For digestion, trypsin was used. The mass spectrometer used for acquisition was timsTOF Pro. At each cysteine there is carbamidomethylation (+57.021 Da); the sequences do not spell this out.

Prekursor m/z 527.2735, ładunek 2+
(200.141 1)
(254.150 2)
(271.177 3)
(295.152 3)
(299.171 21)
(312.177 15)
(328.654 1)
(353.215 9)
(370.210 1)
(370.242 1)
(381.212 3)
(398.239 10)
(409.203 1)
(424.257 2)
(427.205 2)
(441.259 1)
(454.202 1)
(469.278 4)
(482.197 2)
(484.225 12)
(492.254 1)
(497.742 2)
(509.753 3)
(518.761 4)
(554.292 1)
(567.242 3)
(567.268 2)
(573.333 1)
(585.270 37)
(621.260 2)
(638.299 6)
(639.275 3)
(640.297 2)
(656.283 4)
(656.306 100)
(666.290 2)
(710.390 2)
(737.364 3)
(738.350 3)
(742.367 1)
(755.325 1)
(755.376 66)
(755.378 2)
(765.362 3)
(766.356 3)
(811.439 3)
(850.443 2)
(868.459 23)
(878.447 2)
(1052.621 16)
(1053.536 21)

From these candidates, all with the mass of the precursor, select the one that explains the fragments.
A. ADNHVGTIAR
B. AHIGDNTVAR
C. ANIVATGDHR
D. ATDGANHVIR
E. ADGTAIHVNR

C, namely ANIVATGDHR.

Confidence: secure
Fragment matches: y(6) (656.306); y(5) (585.270); y(8) (868.459); p (1053.536); b(3) (299.171); y(2) (312.177); y(4) (484.225); b(4) (398.239); y(6)-H2O (638.299); b(5) (469.278); p-NH3^2+ (518.761); y(7)-H2O (737.364); a(3) (271.177); y(7)-NH3 (738.350); b(4)-NH3 (381.212); y(2)-NH3 (295.152); y(6)-NH3 (639.275); y(5)-H2O (567.268); y(3) (427.205); y(8)-H2O (850.443); y(7) (755.378); b(8) (742.367); y(6)^2+ (328.654); a(4) (370.242)